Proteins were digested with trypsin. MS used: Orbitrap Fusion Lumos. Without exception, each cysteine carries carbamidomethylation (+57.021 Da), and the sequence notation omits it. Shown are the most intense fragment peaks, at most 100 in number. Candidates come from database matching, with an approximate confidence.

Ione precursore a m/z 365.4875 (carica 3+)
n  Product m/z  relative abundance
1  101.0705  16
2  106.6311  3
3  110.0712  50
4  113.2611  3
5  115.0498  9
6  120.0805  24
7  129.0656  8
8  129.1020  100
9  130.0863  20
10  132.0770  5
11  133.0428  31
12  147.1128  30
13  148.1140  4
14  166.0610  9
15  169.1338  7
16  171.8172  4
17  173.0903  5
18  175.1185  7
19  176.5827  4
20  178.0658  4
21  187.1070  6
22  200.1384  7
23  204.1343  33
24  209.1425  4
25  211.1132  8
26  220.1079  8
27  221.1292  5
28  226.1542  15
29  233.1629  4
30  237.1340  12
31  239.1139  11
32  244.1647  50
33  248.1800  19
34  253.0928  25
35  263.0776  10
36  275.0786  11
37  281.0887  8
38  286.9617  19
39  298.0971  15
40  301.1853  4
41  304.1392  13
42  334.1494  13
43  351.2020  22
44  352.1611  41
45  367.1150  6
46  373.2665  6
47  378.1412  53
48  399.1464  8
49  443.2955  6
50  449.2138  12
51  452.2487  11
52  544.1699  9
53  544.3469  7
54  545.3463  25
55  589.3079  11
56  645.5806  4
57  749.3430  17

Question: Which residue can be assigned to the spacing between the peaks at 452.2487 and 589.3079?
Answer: The step is 137.0592; histidine (H) has residue mass 137.0589 and matches it.

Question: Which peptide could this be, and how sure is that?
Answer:
1) AGGCCHTFGK - 0.99

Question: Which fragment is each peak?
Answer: y1-H2O+ at 129.1020, imm(H) at 110.0712, y2+ at 204.1343, imm(C(cam)) at 133.0428, y1+ at 147.1128, imm(F) at 120.0805, y3+ at 351.2020, y1-NH3+ at 130.0863, y6+ at 749.3430, a2+ at 101.0705, y4+ at 452.2487, y5+ at 589.3079, internal-GGC at 275.0786, b2+ at 129.0656, internal-CHT at 399.1464, y2-NH3+ at 187.1070

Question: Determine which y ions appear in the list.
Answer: y1, y2, y3, y4, y5 and y6.

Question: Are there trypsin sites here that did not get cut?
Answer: Zero missed sites.

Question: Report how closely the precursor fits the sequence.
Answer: Error -2.4 ppm vs. calculated m/z 365.4884.